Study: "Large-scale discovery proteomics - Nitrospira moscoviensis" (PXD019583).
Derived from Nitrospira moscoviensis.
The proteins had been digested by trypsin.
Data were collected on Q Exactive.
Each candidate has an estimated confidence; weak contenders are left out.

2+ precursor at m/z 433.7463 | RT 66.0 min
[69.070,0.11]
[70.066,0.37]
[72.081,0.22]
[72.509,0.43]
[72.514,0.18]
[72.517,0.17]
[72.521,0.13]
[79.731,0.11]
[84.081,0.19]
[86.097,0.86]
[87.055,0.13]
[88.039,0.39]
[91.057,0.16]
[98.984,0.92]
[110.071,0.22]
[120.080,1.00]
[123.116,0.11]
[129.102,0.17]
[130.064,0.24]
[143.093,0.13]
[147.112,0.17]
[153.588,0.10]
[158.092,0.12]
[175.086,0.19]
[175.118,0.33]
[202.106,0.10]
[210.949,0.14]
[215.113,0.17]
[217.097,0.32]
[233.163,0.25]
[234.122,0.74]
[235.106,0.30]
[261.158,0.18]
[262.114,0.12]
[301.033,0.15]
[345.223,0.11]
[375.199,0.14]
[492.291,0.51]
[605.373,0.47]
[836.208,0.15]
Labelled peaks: 175.118 y1 +R; 345.223 y3 +LG; 492.291 y4 +F; 605.373 y5 +L; 262.114 b2 +NF; 375.199 b3 +L; 158.092 y1-17; 215.113 y2-17; 87.055 a1; 234.122 a2; 233.163 internal FL-28; 261.158 internal FL; 86.097 imm(L/I); 120.080 imm(F)
Match: NFLFLGR (firm)
Modified residues: none; Error: -3.4 ppm; Matched intensity: 47%; Bond coverage: 4 of 6; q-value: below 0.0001; Protein: Glutamine--fructose-6-phosphate aminotransferase [isomerizing] (glmS, A0A0K2GGT3); Organism: Nitrospira moscoviensis; Measured neutral mass: 865.478 Da